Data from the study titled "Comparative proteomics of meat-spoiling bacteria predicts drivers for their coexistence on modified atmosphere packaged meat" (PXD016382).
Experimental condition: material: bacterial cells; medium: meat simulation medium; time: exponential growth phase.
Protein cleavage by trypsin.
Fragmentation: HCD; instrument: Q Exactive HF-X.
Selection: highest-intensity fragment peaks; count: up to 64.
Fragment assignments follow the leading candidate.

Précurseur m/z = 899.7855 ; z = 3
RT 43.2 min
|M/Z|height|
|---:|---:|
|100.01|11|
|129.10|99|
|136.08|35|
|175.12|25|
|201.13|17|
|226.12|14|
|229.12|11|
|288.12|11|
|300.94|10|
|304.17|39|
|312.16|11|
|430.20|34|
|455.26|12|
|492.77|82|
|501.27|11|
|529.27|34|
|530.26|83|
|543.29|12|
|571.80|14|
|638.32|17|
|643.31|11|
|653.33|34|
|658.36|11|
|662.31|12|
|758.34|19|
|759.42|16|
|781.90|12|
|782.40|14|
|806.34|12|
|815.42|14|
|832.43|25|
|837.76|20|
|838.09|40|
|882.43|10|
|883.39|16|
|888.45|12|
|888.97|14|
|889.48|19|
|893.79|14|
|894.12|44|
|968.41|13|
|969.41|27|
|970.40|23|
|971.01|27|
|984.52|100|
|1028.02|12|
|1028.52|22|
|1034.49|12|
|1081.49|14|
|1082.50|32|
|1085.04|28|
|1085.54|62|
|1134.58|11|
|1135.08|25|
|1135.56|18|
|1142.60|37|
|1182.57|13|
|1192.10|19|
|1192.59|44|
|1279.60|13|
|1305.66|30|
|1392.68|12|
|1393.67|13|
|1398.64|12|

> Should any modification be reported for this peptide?
No, nothing to report.

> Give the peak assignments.
y1 +R 175.12, y2 +E 304.17, y4 +PE 530.26, y5 +K 658.36, y6 +T 759.42, y8 +PQ 984.52, y8^2 492.77, y9^2 +T 543.29, y10 +G 1142.60, y10^2 571.80, y11 +Y 1305.66, y11^2 653.33, y14^2 +SGI 781.90, y15^2 +T 832.43, y16^2 +L 888.97, y18^2 +DY 1028.02, y19^2 +N 1085.04, y20^2 +V 1134.58, y21^2 +D 1192.10, y22^3 +K 837.76, b4 430.20, b5 +V 529.27, b6 +N 643.31, b7 +D 758.34, b9 +YL 1034.49, b12 +TSG 1279.60, b13 +I 1392.68, a5 501.27, precursor-NH3^3 894.12, int(PQ) 226.12, int(PQTK) 455.26, immonium Y 136.08, y14^2 isotope 782.40, y22^3 isotope 838.09, y16^2 isotope 889.48, y18^2 isotope 1028.52, y19^2 isotope 1085.54, y20^2 isotope 1135.08, b13 isotope 1393.67

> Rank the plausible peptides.
GEKDVNDYLTSGIYGTPQTKPEER
Estimated probability: 99%